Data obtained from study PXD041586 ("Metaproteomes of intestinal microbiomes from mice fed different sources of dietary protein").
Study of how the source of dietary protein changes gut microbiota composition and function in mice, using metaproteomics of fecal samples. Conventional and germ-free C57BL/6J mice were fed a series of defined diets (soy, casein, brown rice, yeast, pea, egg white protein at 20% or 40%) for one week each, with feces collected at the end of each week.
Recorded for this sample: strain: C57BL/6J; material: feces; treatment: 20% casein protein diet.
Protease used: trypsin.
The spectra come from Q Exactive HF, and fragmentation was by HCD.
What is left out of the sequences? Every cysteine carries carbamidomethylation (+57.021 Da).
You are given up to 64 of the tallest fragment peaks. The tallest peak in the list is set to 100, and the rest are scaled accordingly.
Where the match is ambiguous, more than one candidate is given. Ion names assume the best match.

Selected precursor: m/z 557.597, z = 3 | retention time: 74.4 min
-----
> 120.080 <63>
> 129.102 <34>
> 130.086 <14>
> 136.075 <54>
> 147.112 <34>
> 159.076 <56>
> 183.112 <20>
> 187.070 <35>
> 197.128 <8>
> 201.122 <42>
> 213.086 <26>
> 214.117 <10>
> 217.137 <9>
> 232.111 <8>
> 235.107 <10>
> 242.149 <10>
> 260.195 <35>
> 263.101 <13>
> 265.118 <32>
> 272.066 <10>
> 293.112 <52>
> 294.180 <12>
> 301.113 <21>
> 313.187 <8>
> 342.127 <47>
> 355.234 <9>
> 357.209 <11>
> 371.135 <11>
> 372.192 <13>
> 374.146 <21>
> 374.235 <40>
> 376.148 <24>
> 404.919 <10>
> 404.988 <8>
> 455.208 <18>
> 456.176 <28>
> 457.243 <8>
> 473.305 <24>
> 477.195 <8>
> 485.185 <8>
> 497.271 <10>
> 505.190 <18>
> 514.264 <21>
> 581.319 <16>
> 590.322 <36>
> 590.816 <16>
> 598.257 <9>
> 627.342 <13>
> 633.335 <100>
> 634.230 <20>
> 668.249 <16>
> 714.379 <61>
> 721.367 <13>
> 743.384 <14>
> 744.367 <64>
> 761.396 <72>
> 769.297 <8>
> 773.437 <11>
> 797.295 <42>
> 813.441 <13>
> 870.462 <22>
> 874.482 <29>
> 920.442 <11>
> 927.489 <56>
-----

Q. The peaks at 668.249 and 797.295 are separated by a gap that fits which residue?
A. The residue matching the gap of 129.046 is glutamate (E), residue mass 129.043.

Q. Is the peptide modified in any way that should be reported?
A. No, none to report.

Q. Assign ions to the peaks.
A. 147.11 y1 +K, 260.20 y2 +L, 374.24 y3 +N, 473.31 y4 +V, 633.34 y5 +C, 761.40 y6 +Q, 874.48 y7 +L, 293.11 b2 +YE, 456.18 b3 +Y, 668.25 b5 +PD, 797.30 b6 +E, 129.10 y1-H2O, 130.09 y1-NH3, 357.21 y3-NH3, 744.37 y6-NH3, 265.12 a2, 769.30 a6, 213.09 int. PD, 214.12 int. VN, 242.15 int. LQ, 342.13 int. PDE, 374.15 int. CVN, 376.15 int. YPD, 455.21 int. PDEL, 505.19 int. EYPD, 136.08 Imm-Y

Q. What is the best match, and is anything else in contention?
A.
  YEYPDELQCVNLK (confidence 99%)

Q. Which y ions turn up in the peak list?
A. y1, y2, y3, y4, y5, y6 and y7.